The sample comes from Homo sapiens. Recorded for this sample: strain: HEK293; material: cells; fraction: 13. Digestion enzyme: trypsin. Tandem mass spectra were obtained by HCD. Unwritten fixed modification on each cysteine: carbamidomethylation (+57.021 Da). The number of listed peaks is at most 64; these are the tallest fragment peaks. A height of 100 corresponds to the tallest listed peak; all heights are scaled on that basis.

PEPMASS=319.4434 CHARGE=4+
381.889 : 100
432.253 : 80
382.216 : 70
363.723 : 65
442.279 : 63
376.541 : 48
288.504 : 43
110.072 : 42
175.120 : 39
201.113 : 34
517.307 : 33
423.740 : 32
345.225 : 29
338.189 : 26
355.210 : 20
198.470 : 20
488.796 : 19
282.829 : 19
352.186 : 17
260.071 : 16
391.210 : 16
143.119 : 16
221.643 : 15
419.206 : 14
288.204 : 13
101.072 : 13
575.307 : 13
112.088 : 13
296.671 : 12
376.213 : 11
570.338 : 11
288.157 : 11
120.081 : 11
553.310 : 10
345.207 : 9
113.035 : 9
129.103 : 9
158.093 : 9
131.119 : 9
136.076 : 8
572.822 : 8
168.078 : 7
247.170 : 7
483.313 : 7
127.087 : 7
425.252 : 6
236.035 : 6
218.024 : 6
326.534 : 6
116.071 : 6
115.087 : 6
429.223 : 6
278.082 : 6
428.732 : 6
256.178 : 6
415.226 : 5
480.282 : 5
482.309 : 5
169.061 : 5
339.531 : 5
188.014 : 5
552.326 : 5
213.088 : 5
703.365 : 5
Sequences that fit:
#1 LQGLHRQPGLR, 0.99
Mass error: +6.1 ppm; Backbone bonds with an ion: 9 of 10; Measured neutral mass: 1273.744 Da; Stretches of unproven order: L1-Q2
Peak identities: 175.120 is y1, 288.204 is y2, 345.225 is y3, 442.279 is y4, 221.643 is y4++, 570.338 is y5, 363.723 is y6++, 432.253 is y7++, 288.504 is y7+++, 488.796 is y8++, 517.307 is y9++, 345.207 is y9+++, 158.093 is y1-NH3, 425.252 is y4-NH3, 553.310 is y5-NH3, 355.210 is y6-NH3++, 423.740 is y7-NH3++, 480.282 is y8-NH3++, 572.822 is y10-NH3++, 101.072 is Q immonium, 110.072 is H immonium, 112.088 is R-NH3 immonium